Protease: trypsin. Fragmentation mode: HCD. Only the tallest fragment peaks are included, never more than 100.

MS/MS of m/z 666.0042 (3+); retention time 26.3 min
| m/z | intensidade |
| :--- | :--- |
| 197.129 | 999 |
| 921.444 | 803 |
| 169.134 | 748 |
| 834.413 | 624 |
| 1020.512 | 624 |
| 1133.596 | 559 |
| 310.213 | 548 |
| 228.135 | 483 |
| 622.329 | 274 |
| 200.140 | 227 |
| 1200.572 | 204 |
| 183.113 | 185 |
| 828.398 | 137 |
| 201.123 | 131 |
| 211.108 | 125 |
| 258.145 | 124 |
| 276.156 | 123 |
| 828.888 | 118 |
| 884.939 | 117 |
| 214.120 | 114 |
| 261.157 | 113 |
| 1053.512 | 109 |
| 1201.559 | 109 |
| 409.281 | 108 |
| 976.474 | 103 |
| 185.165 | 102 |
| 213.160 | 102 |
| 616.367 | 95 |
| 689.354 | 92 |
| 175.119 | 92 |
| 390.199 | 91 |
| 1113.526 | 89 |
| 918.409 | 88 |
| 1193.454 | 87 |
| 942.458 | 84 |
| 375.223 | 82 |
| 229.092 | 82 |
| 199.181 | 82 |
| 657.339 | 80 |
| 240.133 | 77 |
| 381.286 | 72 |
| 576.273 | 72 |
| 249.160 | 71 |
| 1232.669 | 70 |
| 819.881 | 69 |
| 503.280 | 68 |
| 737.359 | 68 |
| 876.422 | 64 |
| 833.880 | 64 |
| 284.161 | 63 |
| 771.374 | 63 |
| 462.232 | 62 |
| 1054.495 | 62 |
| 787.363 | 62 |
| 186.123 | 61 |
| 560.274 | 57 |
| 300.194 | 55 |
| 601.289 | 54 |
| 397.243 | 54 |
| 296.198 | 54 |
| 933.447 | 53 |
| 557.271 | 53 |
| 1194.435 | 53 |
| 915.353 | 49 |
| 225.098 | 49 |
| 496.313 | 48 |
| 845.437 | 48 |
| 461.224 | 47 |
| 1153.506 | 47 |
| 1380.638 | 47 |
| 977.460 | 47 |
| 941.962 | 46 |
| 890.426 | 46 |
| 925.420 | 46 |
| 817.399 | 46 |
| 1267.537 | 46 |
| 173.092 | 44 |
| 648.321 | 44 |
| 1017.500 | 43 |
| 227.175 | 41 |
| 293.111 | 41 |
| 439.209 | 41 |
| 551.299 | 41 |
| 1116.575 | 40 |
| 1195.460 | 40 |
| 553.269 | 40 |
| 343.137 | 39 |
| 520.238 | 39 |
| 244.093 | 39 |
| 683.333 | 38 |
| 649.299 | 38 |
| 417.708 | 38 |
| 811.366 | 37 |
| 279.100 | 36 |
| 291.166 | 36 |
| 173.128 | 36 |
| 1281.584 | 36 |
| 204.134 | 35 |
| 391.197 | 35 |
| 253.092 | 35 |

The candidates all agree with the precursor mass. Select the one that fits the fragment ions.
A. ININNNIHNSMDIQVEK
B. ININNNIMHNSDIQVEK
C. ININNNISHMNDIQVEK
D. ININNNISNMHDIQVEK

Answer: C
How many b and y ions match? 12 for A, 12 for B, 17 for C and 14 for D.

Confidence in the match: 99%
Assigned peaks: 200.140 -> a2, 211.108 -> b2-NH3, 228.135 -> b2, 258.145 -> y2-H2O, 276.156 -> y2, 343.137 -> int NNN, 375.223 -> y3, 503.280 -> y4, 551.299 -> b5-H2O, 557.271 -> y9++, 616.367 -> y5, 648.321 -> y11-H2O++, 657.339 -> y11++, 771.374 -> y13++, 819.881 -> y14-NH3++, 828.398 -> y14++, 845.437 -> y7, 876.422 -> y15-NH3++, 884.939 -> y15++, 933.447 -> y16-NH3++, 941.962 -> y16++, 942.458 -> y16++ 13C, 976.474 -> y8, 1020.512 -> b9, 1113.526 -> y9, 1200.572 -> y10, 1380.638 -> b12